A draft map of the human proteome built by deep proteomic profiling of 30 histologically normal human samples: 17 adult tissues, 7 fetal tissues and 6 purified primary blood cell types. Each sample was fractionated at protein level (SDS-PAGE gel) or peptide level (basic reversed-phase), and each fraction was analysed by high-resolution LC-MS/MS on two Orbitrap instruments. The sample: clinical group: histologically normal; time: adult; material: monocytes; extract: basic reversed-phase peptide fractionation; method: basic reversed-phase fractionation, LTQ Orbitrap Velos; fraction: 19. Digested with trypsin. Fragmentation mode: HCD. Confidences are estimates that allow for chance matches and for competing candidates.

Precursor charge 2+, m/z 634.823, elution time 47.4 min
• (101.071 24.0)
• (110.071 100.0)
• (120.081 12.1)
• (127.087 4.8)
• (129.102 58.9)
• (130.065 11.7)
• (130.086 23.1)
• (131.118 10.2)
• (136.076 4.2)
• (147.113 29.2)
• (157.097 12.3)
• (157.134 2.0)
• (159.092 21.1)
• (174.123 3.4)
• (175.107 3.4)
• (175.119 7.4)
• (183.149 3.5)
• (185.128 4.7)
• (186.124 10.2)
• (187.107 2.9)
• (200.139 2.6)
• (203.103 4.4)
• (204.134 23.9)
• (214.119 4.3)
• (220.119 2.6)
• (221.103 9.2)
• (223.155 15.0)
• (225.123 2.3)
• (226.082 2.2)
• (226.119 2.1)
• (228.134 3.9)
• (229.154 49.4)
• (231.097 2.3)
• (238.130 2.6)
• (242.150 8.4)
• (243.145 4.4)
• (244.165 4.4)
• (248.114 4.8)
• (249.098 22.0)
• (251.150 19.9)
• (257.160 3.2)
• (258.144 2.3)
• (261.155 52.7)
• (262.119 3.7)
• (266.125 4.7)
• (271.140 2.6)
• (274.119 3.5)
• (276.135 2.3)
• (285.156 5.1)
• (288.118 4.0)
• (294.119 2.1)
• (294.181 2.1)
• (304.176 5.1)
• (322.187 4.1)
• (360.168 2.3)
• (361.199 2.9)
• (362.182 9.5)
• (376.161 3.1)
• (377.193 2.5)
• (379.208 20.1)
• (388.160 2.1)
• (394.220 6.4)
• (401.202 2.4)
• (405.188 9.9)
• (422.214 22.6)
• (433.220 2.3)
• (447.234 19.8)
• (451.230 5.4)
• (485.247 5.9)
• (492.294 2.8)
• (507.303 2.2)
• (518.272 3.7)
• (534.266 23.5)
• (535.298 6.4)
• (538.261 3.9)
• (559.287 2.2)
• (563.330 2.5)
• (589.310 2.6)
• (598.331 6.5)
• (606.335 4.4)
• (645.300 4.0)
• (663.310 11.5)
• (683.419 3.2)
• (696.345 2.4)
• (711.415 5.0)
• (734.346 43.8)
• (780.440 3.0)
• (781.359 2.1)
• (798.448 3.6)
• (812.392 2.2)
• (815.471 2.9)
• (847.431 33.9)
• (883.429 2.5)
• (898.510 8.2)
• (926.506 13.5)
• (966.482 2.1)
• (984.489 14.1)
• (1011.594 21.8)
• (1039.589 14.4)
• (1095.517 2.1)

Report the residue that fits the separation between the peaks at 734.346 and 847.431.
The peaks are 113.085 apart, matching leucine or isoleucine (L/I) with residue mass 113.084.

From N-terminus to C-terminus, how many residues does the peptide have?
11 residues long.

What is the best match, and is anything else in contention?
(carb)-LQHLAESWGGK
Match confidence: firm

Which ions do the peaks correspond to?
101.07: imm. Q
110.07: imm. H
129.10: a1
130.09: y1-NH3
147.11: y1
157.10: b1
157.13: internal LA-CO
159.09: imm. W
185.13: internal LA
186.12: y2-H2O
187.11: y2-NH3
204.13: y2
223.16: internal HL-CO
238.13: internal QH-CO
243.15: y3-H2O
251.15: internal HL
257.16: a2
261.16: y3
266.13: internal QH
274.12: internal SW
285.16: b2
288.12: internal AES
322.19: internal HLA
379.21: internal QHL
388.16: internal SWGG
394.22: a3
401.20: internal LAES
405.19: b3-NH3
422.21: b3
447.23: y4
451.23: internal HLAE
507.30: a4
518.27: b4-NH3
534.27: y5
535.30: b4
589.31: b5-NH3
606.34: b5
645.30: y6-H2O
663.31: y6
734.35: y7
847.43: y8
966.48: y9-H2O
984.49: y9
1095.52: y10-NH3

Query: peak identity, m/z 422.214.
The signal at m/z 422.214 corresponds to b3, namely the first 3 residues (LQH), charge 1+.

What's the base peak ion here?
Assignment for m/z 110.071: imm. H, i.e. the immonium ion of histidine.

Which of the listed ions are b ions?
b1, b2, b3, b4 and b5.

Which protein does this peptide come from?
E3 ubiquitin-protein ligase HUWE1 (HUWE1, Q7Z6Z7), residues 163 to 173.